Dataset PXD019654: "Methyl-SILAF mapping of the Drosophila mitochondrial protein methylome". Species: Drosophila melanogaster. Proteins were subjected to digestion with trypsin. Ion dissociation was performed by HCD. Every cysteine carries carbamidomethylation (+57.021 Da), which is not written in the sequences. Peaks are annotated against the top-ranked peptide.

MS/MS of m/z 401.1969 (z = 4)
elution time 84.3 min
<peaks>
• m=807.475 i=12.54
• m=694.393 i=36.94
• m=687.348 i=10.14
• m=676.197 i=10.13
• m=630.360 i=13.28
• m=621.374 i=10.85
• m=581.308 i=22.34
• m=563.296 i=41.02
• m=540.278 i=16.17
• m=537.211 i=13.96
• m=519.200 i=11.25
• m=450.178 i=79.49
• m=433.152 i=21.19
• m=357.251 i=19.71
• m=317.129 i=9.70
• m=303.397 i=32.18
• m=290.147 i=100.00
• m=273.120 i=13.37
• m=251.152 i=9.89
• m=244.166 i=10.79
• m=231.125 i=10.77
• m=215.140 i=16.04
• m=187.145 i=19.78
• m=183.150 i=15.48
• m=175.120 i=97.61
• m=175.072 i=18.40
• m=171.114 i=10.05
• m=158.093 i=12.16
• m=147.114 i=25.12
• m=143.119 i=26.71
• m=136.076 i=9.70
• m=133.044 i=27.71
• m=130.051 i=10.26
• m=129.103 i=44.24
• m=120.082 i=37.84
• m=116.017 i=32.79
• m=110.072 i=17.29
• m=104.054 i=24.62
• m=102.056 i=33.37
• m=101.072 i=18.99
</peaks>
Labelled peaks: 175.120: y1+ | 290.147: y2+ | 450.178: y3+ | 537.211: y4+ | 581.308: b5+ | 694.393: b6+ | 807.475: b7+ | 158.093: y1-NH3+ | 273.120: y2-NH3+ | 433.152: y3-NH3+ | 519.200: y4-H2O+ | 563.296: b5-H2O+ | 175.072: a2+ | 251.152: internal HI | 102.056: immonium E | 110.072: immonium H | 133.044: immonium C(cam)
Proposed sequence: DSIKHILEESCDR
Chance of being right: 0.99
Also possible: none close
Mods: only the fixed ones
Chemical formula: C65H108N20O25S
Monoisotopic mass: 1600.7515 Da
Mass error: +4.3 ppm
Intensity explained: 57%
Bonds covered: 7 of 12
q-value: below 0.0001
Protein match: BcDNA.GH08312 (Sap-r, Q9Y125)
Residues: 687-699
Measured neutral mass: 1600.758 Da